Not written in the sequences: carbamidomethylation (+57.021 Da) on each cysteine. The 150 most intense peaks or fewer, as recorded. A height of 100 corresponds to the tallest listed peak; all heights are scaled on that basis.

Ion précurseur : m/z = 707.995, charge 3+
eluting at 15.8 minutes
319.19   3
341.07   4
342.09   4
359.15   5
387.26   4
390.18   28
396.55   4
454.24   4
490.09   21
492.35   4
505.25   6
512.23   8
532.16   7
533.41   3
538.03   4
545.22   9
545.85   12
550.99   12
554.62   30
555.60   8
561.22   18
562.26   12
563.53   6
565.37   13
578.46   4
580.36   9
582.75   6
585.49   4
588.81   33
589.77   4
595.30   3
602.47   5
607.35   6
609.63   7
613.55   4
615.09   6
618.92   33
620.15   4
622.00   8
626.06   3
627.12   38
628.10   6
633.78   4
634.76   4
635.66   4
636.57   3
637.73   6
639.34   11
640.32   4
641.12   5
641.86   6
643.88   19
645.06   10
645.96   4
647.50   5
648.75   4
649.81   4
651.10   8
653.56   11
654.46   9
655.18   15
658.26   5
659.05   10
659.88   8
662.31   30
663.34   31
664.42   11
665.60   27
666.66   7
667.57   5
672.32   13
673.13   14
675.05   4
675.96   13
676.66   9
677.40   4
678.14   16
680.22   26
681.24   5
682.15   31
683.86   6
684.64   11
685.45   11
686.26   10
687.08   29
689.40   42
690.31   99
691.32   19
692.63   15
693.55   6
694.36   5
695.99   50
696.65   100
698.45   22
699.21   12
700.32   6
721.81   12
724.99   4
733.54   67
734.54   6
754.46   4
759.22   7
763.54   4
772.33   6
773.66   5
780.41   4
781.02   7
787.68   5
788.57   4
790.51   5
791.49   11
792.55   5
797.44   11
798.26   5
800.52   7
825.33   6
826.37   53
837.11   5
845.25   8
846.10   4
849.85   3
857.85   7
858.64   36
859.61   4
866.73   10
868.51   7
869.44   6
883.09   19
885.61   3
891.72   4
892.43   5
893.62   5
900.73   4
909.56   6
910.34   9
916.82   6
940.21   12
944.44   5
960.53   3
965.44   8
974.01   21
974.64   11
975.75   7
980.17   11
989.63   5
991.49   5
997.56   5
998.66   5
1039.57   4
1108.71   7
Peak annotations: 319.19: y3 +GSR, 390.18: y4 +A, 505.25: y5 +N(+0.98), 663.34: y7 +TG, 791.49: y8 +K, 892.43: y9 +T, 554.62: y11^2 +ES, 676.66: y13^2 +NE, 733.54: y15^2 +GG, 797.44: y16^2 +K, 826.37: y17^2 +G, 588.81: y18^3 +L, 940.21: y19^2 +D, 627.12: y19^3, 359.15: b3 +QDD, 974.64: b20^2, 639.34: b6-H2O, 664.42: y7 13C, 792.55: y8 13C
Peptide candidates:
  QDDLGKGGNEESTKTGN(+0.98)AGSR (prob. 0.75)
  QDDLGKGGN(+0.98)EESTKTGNAGSR (prob. 0.20)
Protein: Superoxide dismutase [Cu-Zn] (Sod1, P08228); Position in protein: 124-144; Protein's organism: Mus musculus

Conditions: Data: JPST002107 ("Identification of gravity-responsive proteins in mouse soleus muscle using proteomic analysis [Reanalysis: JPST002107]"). Sample from Mus musculus. Soleus muscle proteins, apparently split into soluble and insoluble fractions, tryptic digestion, LC-MS/MS data-dependent acquisition on LTQ Orbitrap Elite; Mascot search against UniProt, 1% FDR; label-free quantification in Progenesis. The peptides result from digestion with trypsin. Acquisition details: instrument LTQ Orbitrap Elite, fragmentation CID. Fragment m/z values are accurate only to about 0.5.